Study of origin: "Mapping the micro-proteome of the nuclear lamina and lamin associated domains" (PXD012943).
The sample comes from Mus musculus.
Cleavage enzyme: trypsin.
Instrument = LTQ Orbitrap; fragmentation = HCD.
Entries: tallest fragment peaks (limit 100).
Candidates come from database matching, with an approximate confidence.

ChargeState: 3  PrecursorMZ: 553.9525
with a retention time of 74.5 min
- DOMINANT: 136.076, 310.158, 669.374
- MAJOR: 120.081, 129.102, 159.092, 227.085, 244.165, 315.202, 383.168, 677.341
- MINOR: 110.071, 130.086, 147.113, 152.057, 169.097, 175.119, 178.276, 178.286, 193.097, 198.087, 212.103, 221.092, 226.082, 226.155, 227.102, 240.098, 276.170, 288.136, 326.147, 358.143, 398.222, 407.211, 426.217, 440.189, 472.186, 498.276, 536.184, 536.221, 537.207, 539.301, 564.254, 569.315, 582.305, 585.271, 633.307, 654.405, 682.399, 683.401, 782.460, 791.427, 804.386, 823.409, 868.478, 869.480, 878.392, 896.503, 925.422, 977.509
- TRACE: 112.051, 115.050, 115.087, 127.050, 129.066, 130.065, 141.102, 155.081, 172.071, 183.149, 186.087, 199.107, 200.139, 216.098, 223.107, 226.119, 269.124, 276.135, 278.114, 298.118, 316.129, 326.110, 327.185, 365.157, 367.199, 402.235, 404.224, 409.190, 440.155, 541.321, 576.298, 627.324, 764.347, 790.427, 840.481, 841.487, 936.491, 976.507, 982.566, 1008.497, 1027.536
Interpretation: FKMPEMNIK(+226.08)APK
Match confidence: good, 90%
Modified residues: biotinylation on K9; Monoisotopic mass: 1658.8347 Da; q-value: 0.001; From protein: AHNAK nucleoprotein (Ahnak, E9Q616); Stretches of unproven order: F1-K2, P4-E5
Ion assignments: 669.374 -> y4 | 129.102 -> y1-H2O | 244.165 -> y2 | 315.202 -> y3 | 120.081 -> Imm-F | 276.170 -> b2 | 147.113 -> y1 | 407.211 -> b3 | 358.143 -> int(MPE) | 782.460 -> y5 | 226.155 -> y2-H2O | 896.503 -> y6 | 633.307 -> b5 | 130.086 -> y1-NH3 | 585.271 -> int(PEMNI) | 539.301 -> int(IK(+226.08)A) | 878.392 -> b7 | 472.186 -> int(PEMN) | 582.305 -> int(NIK(+226.08)) | 1027.536 -> y7 | 764.347 -> b6 | 627.324 -> y9²⁺